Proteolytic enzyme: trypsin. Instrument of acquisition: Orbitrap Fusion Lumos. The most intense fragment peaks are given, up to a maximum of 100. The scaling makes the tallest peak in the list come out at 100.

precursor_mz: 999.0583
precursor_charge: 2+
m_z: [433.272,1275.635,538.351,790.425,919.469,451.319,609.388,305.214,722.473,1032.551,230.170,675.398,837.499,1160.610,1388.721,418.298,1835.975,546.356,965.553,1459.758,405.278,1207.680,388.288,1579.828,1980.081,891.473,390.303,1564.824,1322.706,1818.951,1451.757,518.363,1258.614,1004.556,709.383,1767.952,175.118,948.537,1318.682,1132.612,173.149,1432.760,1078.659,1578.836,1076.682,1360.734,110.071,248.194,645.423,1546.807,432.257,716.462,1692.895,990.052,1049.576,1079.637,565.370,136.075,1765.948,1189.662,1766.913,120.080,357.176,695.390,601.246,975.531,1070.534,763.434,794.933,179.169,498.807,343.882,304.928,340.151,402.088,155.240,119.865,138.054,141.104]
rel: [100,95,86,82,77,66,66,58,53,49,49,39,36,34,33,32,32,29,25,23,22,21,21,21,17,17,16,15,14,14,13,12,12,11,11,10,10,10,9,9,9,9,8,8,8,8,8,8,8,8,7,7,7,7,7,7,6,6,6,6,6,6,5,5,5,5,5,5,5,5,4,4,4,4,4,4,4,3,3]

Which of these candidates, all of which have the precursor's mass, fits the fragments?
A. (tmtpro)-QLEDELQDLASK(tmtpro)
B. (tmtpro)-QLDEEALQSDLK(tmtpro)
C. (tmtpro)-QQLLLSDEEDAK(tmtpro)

(A)

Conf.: 0.99
What each peak is:
whole tag	305.214
LQD internal	357.176
a1	405.278
b1	433.272
y1	451.319
a2	518.363
y2	538.351
b2	546.356
y3	609.388
b3	675.398
y4	722.473
b4	790.425
y5	837.499
a5	891.473
b5	919.469
y6-NH3	948.537
y6	965.553
precursor-H2O++	990.052
a6	1004.556
b6	1032.551
a7	1132.612
b7	1160.610
y8-H2O	1189.662
y8	1207.680
b8-NH3	1258.614
b8	1275.635
y9	1322.706
a9	1360.734
b9	1388.721
y10	1451.757
b10	1459.758
y11	1564.824